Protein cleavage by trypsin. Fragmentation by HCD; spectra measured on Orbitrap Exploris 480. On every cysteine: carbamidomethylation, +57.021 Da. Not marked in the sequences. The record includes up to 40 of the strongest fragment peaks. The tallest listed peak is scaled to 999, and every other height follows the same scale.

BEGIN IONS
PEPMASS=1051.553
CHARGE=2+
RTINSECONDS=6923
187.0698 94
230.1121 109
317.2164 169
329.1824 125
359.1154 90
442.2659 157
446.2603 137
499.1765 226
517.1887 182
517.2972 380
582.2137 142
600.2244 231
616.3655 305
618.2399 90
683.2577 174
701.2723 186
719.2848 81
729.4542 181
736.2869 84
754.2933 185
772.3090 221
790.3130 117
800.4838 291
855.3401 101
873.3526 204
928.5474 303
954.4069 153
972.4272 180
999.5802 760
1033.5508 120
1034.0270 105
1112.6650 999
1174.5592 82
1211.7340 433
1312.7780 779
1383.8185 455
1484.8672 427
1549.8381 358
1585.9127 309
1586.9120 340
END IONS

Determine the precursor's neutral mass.
With 1.00728 as the proton mass, (m/z − 1.00728) × 2 = 2101.091 Da.

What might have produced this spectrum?
DAGDGTTTATVLAQAIVAEGLK
Confidence: very high, 99%

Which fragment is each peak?
ion	m/z
y(3)	317.2164
y(4)	446.2603
y(5)	517.2972
y(6)	616.3655
y(7)	729.4542
y(8)	800.4838
y(9)	928.5474
y(10)	999.5802
y(11)	1112.6650
y(12)	1211.7340
y(13)	1312.7780
y(14)	1383.8185
y(15)	1484.8672
y(16)	1585.9127
b(2)	187.0698
b(4)	359.1154
b(6)	517.1887
b(7)	618.2399
b(8)	719.2848
b(9)	790.3130
b(13)	1174.5592
b(6)-H2O	499.1765
b(7)-H2O	600.2244
b(8)-H2O	701.2723
b(9)-H2O	772.3090
b(10)-H2O	873.3526
b(11)-H2O	972.4272
y(16) iso1	1586.9120

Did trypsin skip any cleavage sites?
Count: 0.